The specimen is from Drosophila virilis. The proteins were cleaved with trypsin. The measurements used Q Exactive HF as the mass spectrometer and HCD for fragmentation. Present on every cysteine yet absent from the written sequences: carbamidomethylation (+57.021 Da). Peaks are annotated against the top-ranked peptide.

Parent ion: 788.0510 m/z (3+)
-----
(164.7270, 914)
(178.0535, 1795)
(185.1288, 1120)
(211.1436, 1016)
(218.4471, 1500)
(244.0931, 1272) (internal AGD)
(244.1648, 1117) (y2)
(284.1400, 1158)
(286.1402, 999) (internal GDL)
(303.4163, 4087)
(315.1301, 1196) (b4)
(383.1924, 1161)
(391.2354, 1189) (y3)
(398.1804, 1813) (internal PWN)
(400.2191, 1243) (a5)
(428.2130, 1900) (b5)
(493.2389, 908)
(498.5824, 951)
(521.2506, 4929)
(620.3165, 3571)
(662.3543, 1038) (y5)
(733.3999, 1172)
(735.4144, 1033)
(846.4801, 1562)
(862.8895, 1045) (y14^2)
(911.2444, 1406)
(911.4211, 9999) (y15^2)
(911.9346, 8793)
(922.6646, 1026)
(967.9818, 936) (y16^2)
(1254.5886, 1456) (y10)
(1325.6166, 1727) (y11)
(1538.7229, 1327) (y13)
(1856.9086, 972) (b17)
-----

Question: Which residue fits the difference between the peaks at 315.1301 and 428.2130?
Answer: The gap amounts to 113.0829; the matching residue is leucine or isoleucine (L/I) at residue mass 113.0841.

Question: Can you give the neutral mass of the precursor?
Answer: That works out to 2361.131 Da: (m/z − 1.00728) × 3.

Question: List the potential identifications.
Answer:
1. AAGDLIPWNVAEQYGDRDFPK - confident, 99%

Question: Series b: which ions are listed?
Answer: b4, b5 and b17.